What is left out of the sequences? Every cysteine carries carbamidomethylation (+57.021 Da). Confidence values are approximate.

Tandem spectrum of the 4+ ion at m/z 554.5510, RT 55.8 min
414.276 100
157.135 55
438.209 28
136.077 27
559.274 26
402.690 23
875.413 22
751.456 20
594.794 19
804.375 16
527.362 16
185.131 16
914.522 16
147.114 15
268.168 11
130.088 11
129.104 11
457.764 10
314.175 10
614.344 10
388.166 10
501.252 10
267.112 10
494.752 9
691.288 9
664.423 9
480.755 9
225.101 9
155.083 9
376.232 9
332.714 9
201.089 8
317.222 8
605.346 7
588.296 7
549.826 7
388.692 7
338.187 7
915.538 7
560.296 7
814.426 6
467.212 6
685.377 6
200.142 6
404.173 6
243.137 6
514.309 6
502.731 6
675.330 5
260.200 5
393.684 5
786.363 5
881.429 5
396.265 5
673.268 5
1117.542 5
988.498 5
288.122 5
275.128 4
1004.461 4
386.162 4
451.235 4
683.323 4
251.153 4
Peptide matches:
- ALEHHSEAIEALYSHIPGLK (0.99)
PTMs: none; Chemical formula: C100H155N27O30; Theoretical neutral mass: 2214.1433 Da; Backbone bonds with an ion: 18 of 19; Observed mass: 2214.175 Da
Annotation:
mz,ion
414.276,y4
157.135,a2
438.209,b8(2+)
136.077,immonium Y
559.274,b10(2+)
402.690,b7(2+)
875.413,b8
751.456,y7
594.794,b11(2+)
804.375,b7
527.362,y5
185.131,b2
914.522,y8
147.114,y1
268.168,int. IPG
130.088,y1-NH3
129.104,y1-H2O
457.764,y8(2+)
314.175,b3
614.344,y11(2+)
388.166,int. YSH
501.252,int. LYSH
267.112,int. EH
494.752,b9(2+)
664.423,y6
225.101,int. HS
155.083,int. PG
376.232,y7(2+)
332.714,y6(2+)
201.089,int. EA
317.222,y3
605.346,y11-H2O(2+)
588.296,b5
549.826,y10(2+)
338.187,int. SHI
404.173,int. EHH
243.137,int. LE
514.309,y9(2+)
675.330,b6
260.200,y2
393.684,b7-H2O(2+)
786.363,b7-H2O
396.265,y4-H2O
1117.542,b10
988.498,b9
288.122,int. SEA
275.128,int. HH
386.162,int. EHH-H2O
451.235,b4
251.153,int. HI

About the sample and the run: Protein digestion was performed with trypsin. Run on Orbitrap Fusion Lumos, fragmented with HCD.